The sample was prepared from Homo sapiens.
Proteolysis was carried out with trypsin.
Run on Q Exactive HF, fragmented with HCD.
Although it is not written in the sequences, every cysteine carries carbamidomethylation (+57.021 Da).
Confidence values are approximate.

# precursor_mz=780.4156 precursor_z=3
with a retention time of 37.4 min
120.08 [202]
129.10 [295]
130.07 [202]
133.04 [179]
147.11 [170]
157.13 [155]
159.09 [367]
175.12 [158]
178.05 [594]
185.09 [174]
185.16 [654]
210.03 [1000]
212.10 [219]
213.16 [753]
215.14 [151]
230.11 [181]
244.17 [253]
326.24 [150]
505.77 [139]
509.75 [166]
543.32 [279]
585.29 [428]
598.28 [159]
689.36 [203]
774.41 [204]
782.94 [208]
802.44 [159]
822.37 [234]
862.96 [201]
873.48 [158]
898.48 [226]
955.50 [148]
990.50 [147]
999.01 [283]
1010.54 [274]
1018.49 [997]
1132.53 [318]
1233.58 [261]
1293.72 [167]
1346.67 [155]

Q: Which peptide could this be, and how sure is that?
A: {"QTISNACGTIGLIHAIANNKDK": 0.90}

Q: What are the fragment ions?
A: 147.11 is y1+ | 689.36 is y6+ | 802.44 is y7+ | 873.48 is y8+ | 1010.54 is y9+ | 505.77 is y9++ | 1293.72 is y12+ | 782.94 is y15++ | 862.96 is y16++ | 898.48 is y17++ | 955.50 is y18++ | 999.01 is y19++ | 230.11 is b2+ | 129.10 is y1-H2O+ | 990.50 is y19-NH3++ | 212.10 is b2-H2O+ | 598.28 is b6-NH3+ | 774.41 is precursor-H2O+++ | 133.04 is immonium C(cam)

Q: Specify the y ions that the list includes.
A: y1, y6, y7, y8, y9, y12, y15, y16, y17, y18 and y19.

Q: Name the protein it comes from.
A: Ubiquitin carboxyl-terminal hydrolase isozyme L3 (UCHL3, P15374), residues 89 to 110.

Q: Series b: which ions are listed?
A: b2.